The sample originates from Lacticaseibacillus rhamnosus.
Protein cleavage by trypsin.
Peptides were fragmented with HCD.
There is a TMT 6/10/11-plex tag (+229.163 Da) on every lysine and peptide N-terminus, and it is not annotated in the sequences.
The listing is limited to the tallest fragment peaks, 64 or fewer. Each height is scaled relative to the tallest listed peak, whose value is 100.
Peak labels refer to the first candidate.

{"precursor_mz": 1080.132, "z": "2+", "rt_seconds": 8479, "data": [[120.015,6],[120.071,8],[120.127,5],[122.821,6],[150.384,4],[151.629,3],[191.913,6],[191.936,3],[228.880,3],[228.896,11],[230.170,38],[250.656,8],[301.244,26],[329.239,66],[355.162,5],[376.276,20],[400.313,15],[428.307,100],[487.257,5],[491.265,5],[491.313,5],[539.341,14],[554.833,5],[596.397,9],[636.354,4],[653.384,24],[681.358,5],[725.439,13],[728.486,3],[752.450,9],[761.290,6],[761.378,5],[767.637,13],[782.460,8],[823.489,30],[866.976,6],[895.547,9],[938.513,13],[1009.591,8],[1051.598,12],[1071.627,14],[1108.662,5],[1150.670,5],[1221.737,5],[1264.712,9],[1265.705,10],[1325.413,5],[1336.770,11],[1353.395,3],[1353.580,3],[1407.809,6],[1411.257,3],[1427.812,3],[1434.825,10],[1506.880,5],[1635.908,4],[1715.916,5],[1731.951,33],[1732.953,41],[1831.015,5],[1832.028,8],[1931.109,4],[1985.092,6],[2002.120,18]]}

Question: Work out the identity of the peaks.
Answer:
| m/z | ion |
|---|---|
| 376.276 | y1+ +K |
| 539.341 | y2+ +Y |
| 653.384 | y3+ +N |
| 752.450 | y4+ +V |
| 823.489 | y5+ +A |
| 938.513 | y6+ +D |
| 1051.598 | y7+ +L |
| 1150.670 | y8+ +V |
| 1264.712 | y9+ +N |
| 1434.825 | y11+ +GI |
| 1731.951 | y14+ +PAE |
| 1831.015 | y15+ +V |
| 329.239 | b1+ +V |
| 428.307 | b2+ +V |
| 596.397 | b4+ +PA |
| 725.439 | b5+ +E |
| 782.460 | b6+ +G |
| 895.547 | b7+ +I |
| 1009.591 | b8+ +N |
| 1108.662 | b9+ +V |
| 1221.737 | b10+ +L |
| 1336.770 | b11+ +D |
| 1407.809 | b12+ +A |
| 1506.880 | b13+ +V |
| 636.354 | y3-NH3+ |
| 301.244 | a1+ |
| 400.313 | a2+ |
| 355.162 | internal-PAEG |
| 230.170 | tag ion |
| 1265.705 | y9+ iso1 |
| 1732.953 | y14+ iso1 |
| 1832.028 | y15+ iso1 |

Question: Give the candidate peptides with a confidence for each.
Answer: {"VVPAEGINVLDAVNYK": "99%"}

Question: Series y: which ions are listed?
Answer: y1, y2, y3, y4, y5, y6, y7, y8, y9, y11, y14 and y15.

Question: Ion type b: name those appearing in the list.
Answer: b1, b2, b4, b5, b6, b7, b8, b9, b10, b11, b12 and b13.

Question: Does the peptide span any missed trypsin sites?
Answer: The peptide contains none.